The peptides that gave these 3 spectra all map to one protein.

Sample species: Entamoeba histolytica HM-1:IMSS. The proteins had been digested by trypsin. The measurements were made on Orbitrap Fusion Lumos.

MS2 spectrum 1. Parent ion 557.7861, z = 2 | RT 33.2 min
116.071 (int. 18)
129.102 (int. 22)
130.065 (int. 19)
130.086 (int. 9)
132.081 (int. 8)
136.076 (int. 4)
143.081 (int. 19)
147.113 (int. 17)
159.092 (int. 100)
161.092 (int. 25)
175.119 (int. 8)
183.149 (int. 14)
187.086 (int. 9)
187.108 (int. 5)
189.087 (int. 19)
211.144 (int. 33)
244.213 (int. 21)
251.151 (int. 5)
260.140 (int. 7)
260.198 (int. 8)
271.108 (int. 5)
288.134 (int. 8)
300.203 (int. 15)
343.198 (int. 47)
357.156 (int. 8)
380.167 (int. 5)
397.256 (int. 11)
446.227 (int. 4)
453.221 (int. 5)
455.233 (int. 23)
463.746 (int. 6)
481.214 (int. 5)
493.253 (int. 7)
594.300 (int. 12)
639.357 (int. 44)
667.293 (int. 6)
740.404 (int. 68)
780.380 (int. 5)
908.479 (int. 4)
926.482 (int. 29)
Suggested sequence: STWTGNAHLK (0.99)
Fragment ions: y1-H2O 129.102; y1-NH3 130.086; y1 147.113; imm W 159.092; a2 161.092; b2 189.087; internal-HL 251.151; internal-TW-CO 260.140; y2 260.198; internal-TW 288.134; b3-H2O 357.156; internal-GNAH 380.167; y3 397.256; y8-NH3^2+ 455.233; y8^2+ 463.746; y6 639.357; y7 740.404; y8-H2O 908.479; y8 926.482

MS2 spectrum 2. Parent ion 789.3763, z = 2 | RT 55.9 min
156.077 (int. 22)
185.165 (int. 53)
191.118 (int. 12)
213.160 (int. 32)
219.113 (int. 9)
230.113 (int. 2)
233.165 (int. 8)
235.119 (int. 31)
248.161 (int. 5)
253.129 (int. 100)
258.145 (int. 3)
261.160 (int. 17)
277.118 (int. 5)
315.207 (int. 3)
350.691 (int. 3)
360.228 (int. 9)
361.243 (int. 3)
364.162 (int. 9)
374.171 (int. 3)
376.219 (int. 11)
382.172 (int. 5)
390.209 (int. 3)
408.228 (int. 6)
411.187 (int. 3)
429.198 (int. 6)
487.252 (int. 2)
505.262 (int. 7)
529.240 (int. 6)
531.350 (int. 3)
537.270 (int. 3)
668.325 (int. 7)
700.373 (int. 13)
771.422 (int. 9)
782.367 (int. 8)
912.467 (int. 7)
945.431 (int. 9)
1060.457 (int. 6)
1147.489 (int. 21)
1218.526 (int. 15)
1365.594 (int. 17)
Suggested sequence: VIFASDYNYETQK (0.99)
Fragment ions: a2 185.165; internal-FA-CO 191.118; b2 213.160; internal-FA 219.113; internal-TQ 230.113; internal-IF-CO 233.165; y2-NH3 258.145; internal-IF 261.160; b3 360.228; y3 376.219; y4-H2O 487.252; y4 505.262; y5 668.325; y6 782.367; y7 945.431; y8 1060.457; y9 1147.489; y10 1218.526; y11 1365.594

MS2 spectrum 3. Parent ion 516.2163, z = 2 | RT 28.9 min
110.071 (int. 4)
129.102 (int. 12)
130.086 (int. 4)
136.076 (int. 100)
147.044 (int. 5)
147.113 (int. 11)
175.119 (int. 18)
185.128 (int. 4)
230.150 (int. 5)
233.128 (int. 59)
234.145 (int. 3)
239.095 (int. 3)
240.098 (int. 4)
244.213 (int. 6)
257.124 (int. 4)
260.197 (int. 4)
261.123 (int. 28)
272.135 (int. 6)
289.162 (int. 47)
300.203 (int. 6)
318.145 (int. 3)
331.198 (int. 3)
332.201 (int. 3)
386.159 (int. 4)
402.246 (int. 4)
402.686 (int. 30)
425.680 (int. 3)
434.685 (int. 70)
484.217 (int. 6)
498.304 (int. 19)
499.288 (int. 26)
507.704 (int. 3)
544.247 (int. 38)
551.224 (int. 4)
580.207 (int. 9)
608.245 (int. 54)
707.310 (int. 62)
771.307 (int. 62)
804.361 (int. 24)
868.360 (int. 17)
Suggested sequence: YPYGM[+15.9949]DNR (0.99)
Fragment ions: imm Y 136.076; y1 175.119; a2 233.128; b2 261.123; y2-NH3 272.135; y2 289.162; internal-PYG 318.145; y6^2+ 386.159; y7-CH4SO^2+ 402.686; y7-H2O^2+ 425.680; y7^2+ 434.685; parent-CH4SO^2+ 484.217; parent-NH3^2+ 507.704; y5-CH4SO 544.247; y4 551.224; internal-PYGM[+15.9949]D 580.207; y5 608.245; y6-CH4SO 707.310; y6 771.307; y7-CH4SO 804.361; y7 868.360

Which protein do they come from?
Gal/GalNAc lectin light subunit (EHI_148790, C4LT47).

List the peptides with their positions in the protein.
YPYGMDNR (26-33), VIFASDYNYETQK (77-89), STWTGNAHLK (235-244).

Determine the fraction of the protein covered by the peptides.
31 of 270 residues (11%).